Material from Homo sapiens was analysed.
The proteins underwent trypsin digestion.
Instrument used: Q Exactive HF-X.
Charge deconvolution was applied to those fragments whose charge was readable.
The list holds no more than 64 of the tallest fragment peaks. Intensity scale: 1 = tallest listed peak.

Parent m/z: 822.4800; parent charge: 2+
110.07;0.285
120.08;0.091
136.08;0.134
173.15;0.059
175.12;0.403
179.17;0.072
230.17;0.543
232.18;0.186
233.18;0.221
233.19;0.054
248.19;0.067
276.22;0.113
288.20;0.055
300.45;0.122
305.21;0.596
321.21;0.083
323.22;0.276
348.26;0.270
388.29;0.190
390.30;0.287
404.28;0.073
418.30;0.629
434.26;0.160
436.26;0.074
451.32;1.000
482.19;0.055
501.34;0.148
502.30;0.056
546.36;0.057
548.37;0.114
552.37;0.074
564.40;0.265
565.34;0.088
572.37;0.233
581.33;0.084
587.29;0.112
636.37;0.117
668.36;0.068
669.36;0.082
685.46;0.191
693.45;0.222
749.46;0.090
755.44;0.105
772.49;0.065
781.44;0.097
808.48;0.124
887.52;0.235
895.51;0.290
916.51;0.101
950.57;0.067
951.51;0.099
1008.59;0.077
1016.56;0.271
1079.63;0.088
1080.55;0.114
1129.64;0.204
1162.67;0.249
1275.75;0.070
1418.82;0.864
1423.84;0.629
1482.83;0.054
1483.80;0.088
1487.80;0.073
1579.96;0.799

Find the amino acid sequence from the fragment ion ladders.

The uncharged mass of the precursor at m/z 822.4800 (2+) is 1642.945 Da.

The y series is read from the C-terminus and starts from water plus a proton (19.018):
y1 451.32: +432.30 = K(+304.21)
y2 564.40: +113.08 = L/I
y3 693.45: +129.05 = E
y4 808.48: +115.03 = perhaps D
y5 895.51: +87.03 = S
y6 1008.59: +113.08 = L/I
y7 1079.63: +71.04 = A
Delta mass, final y ion to intact peptide (MH+): 564.32 = perhaps L/I + M(+15.99), or P + Y, after taking off the terminal +304.21 (order unknown)

b ladder, starting at 1.007 for a proton, read from the N-terminus:
b1 418.30: +417.29 = L/I with the terminal +304.21
b2 565.34: +147.04 = M(+15.99)
b3 636.37: +71.03 = A
b4 749.46: +113.09 = L/I
b6 951.51: +202.05 = perhaps D + S (order unknown)
b7 1080.55: +129.04 = E
Subtracting water and the last b ion from MH+: 545.39 = perhaps K(+304.21) + L/I (order unknown)

Combined: [+304.2071]-LM[+15.9949]ALS{115.03}ELK[+304.2071]. These steps give only the mass of each gap. Mass does not tell L from I, so L stands for either.

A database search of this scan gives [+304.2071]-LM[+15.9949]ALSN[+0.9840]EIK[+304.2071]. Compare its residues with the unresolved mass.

The gap of 115.03 is N[+0.9840], calculated 115.027.
Total: 1642.946 Da calculated, 1642.945 Da from the precursor.

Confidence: 0.99
Labelled peaks: 451.32 y1, 418.30 b1, 305.21 whole tag, 895.51 y5, 390.30 a1, 1016.56 b7-CH4SO, 564.40 y2, 1162.67 y8-CH4SO, 887.52 b6-CH4SO, 572.37 b3-CH4SO, 693.45 y3, 1129.64 b8-CH4SO, 685.46 b4-CH4SO, 501.34 b2-CH4SO, 808.48 y4, 636.37 b3, 1080.55 b7, 951.51 b6, 749.46 b4, 1079.63 y7, 565.34 b2, 1008.59 y6, 772.49 b5-CH4SO